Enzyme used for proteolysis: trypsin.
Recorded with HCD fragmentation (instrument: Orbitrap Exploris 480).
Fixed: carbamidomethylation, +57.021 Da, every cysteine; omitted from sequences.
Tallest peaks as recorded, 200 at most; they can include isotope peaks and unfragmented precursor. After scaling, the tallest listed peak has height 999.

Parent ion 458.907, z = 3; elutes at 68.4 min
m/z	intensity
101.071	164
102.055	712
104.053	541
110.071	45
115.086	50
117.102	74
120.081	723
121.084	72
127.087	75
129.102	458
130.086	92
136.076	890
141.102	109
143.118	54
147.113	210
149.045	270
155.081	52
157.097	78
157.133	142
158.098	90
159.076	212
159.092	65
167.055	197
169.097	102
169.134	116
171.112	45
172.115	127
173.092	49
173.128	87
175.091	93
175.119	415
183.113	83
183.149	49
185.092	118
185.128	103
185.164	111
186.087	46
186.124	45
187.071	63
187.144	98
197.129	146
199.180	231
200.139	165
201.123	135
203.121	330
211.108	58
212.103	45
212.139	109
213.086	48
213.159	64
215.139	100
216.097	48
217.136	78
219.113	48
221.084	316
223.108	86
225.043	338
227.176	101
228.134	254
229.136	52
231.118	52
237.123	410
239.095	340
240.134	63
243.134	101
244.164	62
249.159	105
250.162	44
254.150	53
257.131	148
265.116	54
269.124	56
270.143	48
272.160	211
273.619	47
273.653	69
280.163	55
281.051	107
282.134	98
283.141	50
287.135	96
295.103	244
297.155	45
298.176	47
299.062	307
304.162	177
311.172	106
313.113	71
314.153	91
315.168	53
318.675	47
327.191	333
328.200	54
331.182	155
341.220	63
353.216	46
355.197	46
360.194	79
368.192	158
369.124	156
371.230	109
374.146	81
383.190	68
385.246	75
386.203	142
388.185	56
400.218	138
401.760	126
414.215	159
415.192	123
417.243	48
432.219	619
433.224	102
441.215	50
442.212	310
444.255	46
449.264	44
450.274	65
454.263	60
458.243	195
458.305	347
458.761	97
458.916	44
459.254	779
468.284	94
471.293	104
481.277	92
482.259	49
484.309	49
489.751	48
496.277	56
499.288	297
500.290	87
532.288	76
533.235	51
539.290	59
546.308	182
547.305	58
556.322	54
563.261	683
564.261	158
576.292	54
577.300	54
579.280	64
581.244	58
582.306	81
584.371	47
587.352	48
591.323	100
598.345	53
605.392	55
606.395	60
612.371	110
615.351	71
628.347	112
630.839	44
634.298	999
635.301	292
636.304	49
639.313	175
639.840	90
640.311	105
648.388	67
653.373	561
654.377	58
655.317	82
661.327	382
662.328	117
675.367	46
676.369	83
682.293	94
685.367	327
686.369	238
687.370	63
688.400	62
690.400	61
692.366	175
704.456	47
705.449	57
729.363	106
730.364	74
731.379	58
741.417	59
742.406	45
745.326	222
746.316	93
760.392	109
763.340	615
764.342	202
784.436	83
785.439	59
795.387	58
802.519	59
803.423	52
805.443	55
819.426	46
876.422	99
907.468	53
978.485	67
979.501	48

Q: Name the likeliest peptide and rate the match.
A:
* VQSALLEAMQER - very high, 99%

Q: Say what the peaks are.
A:
m/z 634.30: y5
m/z 102.06: immonium E
m/z 563.26: y4
m/z 432.22: y3
m/z 763.34: y6
m/z 104.05: immonium M
m/z 175.12: y1
m/z 499.29: b5
m/z 635.30: y5 13C
m/z 228.13: b2
m/z 745.33: y6-H2O
m/z 272.16: int(SAL)
m/z 764.34: y6 13C
m/z 304.16: y2
m/z 200.14: a2
m/z 101.07: immonium Q
m/z 564.26: y4 13C
m/z 368.19: b4-H2O
m/z 386.20: b4
m/z 400.22: int(QSAL)
m/z 415.19: y3-NH3
m/z 612.37: b6
m/z 471.29: a5
m/z 433.22: y3 13C
m/z 876.42: y7
m/z 282.13: y4++
m/z 287.14: y2-NH3
m/z 746.32: y6-NH3
m/z 481.28: b5-H2O
m/z 500.29: b5 13C
m/z 385.25: int(SALL)
m/z 741.42: b7
m/z 211.11: b2-NH3
m/z 315.17: b3
m/z 254.15: int(SAL-H2O)
m/z 229.14: b2 13C
m/z 482.26: b5-NH3
m/z 636.30: y5 13C2
m/z 273.62: y4-NH3++
m/z 297.16: b3-H2O

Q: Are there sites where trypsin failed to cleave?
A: No.